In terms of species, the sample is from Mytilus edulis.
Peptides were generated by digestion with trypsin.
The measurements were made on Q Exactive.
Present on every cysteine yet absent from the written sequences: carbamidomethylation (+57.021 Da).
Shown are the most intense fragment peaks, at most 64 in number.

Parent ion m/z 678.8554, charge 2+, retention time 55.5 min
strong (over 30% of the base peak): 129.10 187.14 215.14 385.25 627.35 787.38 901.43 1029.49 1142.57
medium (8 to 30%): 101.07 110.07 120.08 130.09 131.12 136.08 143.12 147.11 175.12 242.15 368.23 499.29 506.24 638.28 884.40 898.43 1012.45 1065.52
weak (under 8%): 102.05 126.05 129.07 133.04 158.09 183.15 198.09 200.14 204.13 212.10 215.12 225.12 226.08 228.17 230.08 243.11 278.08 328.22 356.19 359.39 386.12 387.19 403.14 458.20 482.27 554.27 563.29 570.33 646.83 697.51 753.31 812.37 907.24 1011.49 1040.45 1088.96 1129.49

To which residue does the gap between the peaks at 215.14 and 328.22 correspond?
Taking the difference yields 113.08, in agreement with leucine or isoleucine (L/I), residue mass 113.08.

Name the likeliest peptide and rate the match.
TLIQNCGANPIR [0.99]

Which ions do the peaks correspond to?
y1 = 175.12, y3 = 385.25, y4 = 499.29, y6 = 627.35, y8 = 901.43, y9 = 1029.49, y10 = 1142.57, b2 = 215.14, b3 = 328.22, b5 = 570.33, y1-NH3 = 158.09, y3-NH3 = 368.23, y4-NH3 = 482.27, y8-NH3 = 884.40, y9-NH3 = 1012.45, a2 = 187.14, int(GA) = 129.07, int(NP) = 212.10, int(IQ) = 242.15, int(QN) = 243.11, int(IQN) = 356.19, int(QNC) = 403.14, imm Q = 101.07, imm C(cam) = 133.04

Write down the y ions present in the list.
y1, y3, y4, y6, y8, y9 and y10.

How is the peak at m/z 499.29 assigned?
For m/z 499.29, the assignment is y4: the last 4 residues (NPIR), charge 1+.